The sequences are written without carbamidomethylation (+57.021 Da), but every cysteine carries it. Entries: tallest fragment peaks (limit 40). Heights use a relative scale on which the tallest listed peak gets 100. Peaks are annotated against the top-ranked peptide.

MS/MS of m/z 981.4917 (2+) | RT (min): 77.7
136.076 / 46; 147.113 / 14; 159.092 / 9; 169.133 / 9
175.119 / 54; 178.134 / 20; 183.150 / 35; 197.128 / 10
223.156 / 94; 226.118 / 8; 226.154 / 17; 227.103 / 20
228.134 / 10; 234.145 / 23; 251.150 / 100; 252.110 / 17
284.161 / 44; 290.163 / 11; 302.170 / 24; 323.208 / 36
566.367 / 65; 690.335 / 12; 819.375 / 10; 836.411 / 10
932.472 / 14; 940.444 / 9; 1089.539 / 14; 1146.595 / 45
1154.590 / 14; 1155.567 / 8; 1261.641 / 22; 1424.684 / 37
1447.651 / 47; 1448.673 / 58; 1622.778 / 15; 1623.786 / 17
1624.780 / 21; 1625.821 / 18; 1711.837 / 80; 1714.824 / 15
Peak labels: 175.119 = y1 +R | 690.335 = y5 | 819.375 = y6 +E | 932.472 = y7 +L | 1146.595 = y9 +TL | 1424.684 = y11 +YD | 1711.837 = y14 +SSL | 251.150 = b2 +HL | 223.156 = a2 | 228.134 = internal NL | 136.076 = imm. Y
Best candidate: HLSSLYDTLLEQNLCR 0.99
Mass error: +0.6 ppm
Share of listed intensity explained: 44%
Backbone bonds with an ion: 7 of 15
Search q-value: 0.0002

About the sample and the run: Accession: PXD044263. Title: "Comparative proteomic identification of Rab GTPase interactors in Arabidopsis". The biological source of the sample is Arabidopsis thaliana. The study sought candidate interactors of post-Golgi Rab GTPases in Arabidopsis roots. GFP-tagged RAB-A5c, RAB-A2a and RAB-G3f were pulled down with anti-GFP beads from crosslinked microsomes, with untagged wild-type Col-0 plants as control, about three replicates per line. Interactor lists were ranked by comparing the proteomes. The proteins underwent trypsin digestion. Instrument: Q Exactive.